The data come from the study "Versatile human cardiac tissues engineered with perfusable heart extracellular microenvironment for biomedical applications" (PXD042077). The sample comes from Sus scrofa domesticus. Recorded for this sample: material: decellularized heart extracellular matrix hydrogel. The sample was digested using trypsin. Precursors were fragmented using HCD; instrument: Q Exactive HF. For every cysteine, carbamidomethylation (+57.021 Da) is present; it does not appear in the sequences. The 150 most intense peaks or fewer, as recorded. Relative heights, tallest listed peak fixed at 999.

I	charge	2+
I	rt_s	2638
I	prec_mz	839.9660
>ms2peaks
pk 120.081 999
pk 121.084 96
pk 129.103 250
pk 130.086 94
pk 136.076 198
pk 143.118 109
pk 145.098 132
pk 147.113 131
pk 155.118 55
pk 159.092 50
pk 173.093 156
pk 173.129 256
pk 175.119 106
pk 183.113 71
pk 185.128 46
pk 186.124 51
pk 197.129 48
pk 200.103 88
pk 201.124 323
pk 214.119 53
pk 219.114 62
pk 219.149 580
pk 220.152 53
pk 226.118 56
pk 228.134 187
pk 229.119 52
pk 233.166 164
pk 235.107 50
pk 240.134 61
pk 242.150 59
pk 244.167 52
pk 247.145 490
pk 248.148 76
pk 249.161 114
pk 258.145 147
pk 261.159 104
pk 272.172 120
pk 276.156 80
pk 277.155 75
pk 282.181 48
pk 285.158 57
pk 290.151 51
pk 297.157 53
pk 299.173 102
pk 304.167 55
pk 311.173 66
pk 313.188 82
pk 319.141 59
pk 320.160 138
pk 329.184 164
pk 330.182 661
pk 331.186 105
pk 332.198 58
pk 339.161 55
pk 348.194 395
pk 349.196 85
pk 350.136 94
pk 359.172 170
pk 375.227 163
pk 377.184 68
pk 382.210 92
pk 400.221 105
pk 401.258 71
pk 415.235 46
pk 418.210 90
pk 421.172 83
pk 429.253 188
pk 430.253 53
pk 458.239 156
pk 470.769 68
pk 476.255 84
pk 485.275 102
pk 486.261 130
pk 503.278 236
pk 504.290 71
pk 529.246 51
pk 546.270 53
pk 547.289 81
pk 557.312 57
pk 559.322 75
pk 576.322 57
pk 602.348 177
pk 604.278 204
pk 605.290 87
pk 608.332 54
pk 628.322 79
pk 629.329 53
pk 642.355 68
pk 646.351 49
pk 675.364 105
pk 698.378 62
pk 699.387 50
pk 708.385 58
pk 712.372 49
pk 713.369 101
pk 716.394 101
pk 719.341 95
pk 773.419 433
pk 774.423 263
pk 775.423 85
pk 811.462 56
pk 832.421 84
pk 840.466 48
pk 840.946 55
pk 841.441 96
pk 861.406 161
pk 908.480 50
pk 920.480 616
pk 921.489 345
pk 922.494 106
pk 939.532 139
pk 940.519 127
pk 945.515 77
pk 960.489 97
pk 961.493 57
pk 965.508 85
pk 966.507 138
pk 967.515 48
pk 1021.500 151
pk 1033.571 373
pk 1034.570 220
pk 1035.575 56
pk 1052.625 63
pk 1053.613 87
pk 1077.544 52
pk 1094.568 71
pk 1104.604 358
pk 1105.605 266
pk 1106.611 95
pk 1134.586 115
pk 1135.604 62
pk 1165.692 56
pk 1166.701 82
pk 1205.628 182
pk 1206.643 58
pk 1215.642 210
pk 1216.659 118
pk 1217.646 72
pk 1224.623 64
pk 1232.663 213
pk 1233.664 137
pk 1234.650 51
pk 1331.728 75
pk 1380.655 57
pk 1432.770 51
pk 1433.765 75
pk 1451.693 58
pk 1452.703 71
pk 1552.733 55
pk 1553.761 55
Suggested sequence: FVTVQALFGNVQVEK
Conf.: confident
Modified residues: none; Chemical formula: C78H123N19O22; Precursor mass error: +5.0 ppm; Cleavages seen: 13 of 14; Observed mass: 1677.917 Da; Order not shown by the fragments: F1-V2
Matched peaks: 120.081 [imm F]; 330.182 [b3-H2O]; 920.480 [y8]; 219.149 [a2]; 247.145 [b2]; 773.419 [y7]; 348.194 [b3]; 1033.571 [y9]; 1104.604 [y10]; 921.489 [y8 iso1]; 201.124 [int VT]; 1105.605 [y10 iso1]; 774.423 [y7 iso1]; 173.129 [int VT-CO]; 129.103 [y1-H2O]; 503.278 [y4]; 1034.570 [y9 iso1]; 1232.663 [y11]; 1215.642 [y11-NH3]; 429.253 [b4-H2O]; 228.134 [int VQ]; 602.348 [y5]; 329.184 [int TVQ]; 233.166 [int LF-CO]; 375.227 [y3]; 258.145 [y2-H2O]; 1233.664 [y11 iso1]; 147.113 [y1]; 486.261 [y4-NH3]; 922.494 [y8 iso2]; 331.186 [b3-H2O iso1]; 400.221 [int TVQA]; 261.159 [int LF]; 299.173 [int VQA]; 485.275 [y4-H2O]; 716.394 [y6]; 121.084 [imm F iso1]; 1106.611 [y10 iso2]; 130.086 [y1-NH3]; 418.210 [int FGNV]; 200.103 [int QA]; 775.423 [y7 iso2]; 349.196 [b3 iso1]; 313.188 [int QAL]; 276.156 [y2]; 945.515 [b9-H2O]; 248.148 [b2 iso1]; 1331.728 [y12]; 1433.765 [y13 iso1]; 183.113 [int VT-H2O]; 311.173 [int TVQ-H2O]; 698.378 [y6-H2O]; 319.141 [int FGN]; 332.198 [int ALF]; 708.385 [y13-NH3 2+]; 557.312 [b5-H2O]; 1035.575 [y9 iso2]; 608.332 [y11-NH3 2+]; 220.152 [a2 iso1]; 214.119 [int NV]; 430.253 [b4-H2O iso1]; 229.119 [int VE]; 1432.770 [y13]; 186.124 [int NV-CO]; 699.387 [y6-H2O iso1]; 646.351 [b6]; 185.128 [int AL]